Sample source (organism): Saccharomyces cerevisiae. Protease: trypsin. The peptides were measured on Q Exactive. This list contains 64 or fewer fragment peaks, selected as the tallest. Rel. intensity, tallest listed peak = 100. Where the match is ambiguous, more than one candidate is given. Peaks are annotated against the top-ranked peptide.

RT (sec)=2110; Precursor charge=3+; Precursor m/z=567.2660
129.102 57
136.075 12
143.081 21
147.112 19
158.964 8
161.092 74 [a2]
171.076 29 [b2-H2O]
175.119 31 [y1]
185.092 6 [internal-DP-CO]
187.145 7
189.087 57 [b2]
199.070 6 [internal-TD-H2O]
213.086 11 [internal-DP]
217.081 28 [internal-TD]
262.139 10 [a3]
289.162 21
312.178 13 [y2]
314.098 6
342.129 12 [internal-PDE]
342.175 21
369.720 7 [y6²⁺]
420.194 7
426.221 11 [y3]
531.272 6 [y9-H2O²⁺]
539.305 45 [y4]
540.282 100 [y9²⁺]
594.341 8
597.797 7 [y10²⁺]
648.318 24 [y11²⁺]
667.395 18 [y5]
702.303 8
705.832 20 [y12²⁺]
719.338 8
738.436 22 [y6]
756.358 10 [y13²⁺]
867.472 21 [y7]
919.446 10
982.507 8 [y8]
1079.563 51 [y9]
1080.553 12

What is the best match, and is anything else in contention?
TSTDTDPDEAKLNHR
Assignment confidence: 99%

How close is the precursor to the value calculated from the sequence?
Taking 567.2676 as the calculated m/z, the error equals -2.8 ppm.

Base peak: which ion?
Peak at m/z 540.282, assigned y9²⁺: the last 9 residues (PDEAKLNHR), charge 2+.

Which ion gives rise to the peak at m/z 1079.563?
Peak m/z 1079.563 -> y9: the last 9 residues (PDEAKLNHR), charge 1+.

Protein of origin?
Protein kinase C-like 1 (PKC1, P24583), residues 465 to 479.